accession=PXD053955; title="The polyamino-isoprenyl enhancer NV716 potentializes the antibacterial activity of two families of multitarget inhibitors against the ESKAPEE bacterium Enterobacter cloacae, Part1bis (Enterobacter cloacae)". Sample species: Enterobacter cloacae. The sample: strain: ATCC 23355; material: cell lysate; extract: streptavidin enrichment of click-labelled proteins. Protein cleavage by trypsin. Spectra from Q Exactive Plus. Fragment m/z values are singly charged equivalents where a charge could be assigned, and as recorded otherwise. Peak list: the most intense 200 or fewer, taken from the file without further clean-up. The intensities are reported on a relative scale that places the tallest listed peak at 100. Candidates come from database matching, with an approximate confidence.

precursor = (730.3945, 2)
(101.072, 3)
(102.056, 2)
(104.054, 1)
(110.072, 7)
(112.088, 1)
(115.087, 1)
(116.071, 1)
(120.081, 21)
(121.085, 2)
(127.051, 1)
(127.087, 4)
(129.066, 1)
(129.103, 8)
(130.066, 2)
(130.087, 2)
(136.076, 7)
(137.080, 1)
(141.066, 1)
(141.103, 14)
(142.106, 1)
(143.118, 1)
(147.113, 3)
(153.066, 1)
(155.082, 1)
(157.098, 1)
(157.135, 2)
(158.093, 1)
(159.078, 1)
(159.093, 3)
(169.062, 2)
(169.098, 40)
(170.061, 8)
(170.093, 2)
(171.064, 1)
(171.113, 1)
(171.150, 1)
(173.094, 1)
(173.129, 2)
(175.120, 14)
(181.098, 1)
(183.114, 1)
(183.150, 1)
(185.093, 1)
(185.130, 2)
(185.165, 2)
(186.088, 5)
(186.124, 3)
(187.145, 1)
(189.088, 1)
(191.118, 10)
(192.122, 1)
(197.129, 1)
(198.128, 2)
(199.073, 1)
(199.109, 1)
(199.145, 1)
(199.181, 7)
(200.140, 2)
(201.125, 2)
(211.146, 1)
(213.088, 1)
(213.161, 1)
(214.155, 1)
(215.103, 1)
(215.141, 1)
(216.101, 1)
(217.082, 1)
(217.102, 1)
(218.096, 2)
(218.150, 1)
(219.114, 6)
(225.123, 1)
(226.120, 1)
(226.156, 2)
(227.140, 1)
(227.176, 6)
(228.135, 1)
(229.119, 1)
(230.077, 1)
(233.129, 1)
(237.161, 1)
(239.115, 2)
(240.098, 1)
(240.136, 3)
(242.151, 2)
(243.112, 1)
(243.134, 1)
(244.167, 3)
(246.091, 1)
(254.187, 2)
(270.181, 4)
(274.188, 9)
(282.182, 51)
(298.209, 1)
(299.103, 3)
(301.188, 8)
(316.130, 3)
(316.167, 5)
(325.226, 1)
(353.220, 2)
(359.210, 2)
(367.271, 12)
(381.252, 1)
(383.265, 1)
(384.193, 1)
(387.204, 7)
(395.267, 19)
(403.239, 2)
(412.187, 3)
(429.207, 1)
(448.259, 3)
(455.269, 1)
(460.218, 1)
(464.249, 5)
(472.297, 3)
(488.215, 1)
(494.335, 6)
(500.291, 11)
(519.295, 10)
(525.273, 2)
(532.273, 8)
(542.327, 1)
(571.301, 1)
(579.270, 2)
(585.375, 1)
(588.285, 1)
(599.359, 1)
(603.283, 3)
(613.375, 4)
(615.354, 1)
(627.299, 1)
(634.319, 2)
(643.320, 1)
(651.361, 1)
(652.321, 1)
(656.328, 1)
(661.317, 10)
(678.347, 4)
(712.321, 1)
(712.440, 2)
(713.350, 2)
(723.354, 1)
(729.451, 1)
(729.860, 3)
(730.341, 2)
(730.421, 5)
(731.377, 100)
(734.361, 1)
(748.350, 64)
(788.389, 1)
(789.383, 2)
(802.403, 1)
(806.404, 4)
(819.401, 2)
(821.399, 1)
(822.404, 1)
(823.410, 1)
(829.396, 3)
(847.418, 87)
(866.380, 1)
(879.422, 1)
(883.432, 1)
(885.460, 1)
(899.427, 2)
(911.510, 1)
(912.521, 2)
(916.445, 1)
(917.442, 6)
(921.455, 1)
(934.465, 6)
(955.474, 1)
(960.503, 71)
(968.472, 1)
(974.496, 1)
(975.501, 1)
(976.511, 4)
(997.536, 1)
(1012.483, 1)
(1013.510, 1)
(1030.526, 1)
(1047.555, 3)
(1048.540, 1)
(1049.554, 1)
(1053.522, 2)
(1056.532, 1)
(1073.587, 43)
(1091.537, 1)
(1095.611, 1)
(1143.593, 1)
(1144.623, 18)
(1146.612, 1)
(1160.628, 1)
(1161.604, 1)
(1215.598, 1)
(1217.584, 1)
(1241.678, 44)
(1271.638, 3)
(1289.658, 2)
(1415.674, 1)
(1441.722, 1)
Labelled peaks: y1 +R at 175.120, y2 +V at 274.188, y4 +EE at 532.273, y5 +E at 661.317, y6 +S at 748.350, y7 +V at 847.418, y8 +I at 960.503, y9 +L at 1073.587, y10 +A at 1144.623, y11 +P at 1241.678, b2 +FA at 219.114, b3 +P at 316.167, b4 +A at 387.204, b5 +L at 500.291, b6 +I at 613.375, b7 +V at 712.440, y1-NH3 at 158.093, a2 at 191.118, a4 at 359.210, a5 at 472.297, a6 at 585.375, AP-CO internal at 141.103, AL-CO internal at 157.135, AP internal at 169.098, AL internal at 185.130, IV-CO internal at 185.165, SE-CO internal at 189.088, SE-H2O internal at 199.073, LI-CO internal at 199.181, EV-CO internal at 201.125, IV internal at 213.161, SE internal at 217.082, LI internal at 227.176, EV internal at 229.119, APA internal at 240.136, PAL internal at 282.182, APAL internal at 353.220, PALI internal at 395.267, PALIV internal at 494.335, imm. E at 102.056, imm. R-NH3 at 112.088, imm. F at 120.081, imm. F 13C at 121.085, AP-CO internal 13C at 142.106, a2 13C at 192.122
What it could be:
#1 FAPALIVSEEEVR (firm)
Modifications: none; Intensity explained: 61%; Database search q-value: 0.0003; Measured neutral mass: 1458.774 Da